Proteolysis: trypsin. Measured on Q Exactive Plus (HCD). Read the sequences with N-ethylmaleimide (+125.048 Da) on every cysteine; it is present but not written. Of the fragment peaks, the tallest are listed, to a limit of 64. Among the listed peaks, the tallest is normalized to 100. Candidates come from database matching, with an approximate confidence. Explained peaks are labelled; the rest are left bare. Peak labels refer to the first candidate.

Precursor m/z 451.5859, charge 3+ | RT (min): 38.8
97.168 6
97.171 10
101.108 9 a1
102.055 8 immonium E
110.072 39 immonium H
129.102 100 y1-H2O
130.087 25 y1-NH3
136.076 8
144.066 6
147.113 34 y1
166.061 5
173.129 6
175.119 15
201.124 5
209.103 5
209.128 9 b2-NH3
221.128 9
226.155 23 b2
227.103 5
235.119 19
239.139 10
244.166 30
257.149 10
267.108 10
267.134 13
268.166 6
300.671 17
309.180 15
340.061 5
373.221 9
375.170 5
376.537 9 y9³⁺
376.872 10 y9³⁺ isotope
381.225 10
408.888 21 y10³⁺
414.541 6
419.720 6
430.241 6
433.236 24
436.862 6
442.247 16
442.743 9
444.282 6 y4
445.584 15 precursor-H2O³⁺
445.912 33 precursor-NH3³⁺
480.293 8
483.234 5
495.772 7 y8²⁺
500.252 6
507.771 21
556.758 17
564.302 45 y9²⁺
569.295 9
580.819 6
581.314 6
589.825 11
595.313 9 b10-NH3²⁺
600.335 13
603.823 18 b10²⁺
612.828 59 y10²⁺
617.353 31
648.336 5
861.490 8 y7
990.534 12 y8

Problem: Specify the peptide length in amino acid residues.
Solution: It has 11 residues.

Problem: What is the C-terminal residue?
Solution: K (lysine).

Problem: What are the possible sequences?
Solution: KPHEFNRPSLK, high, 99%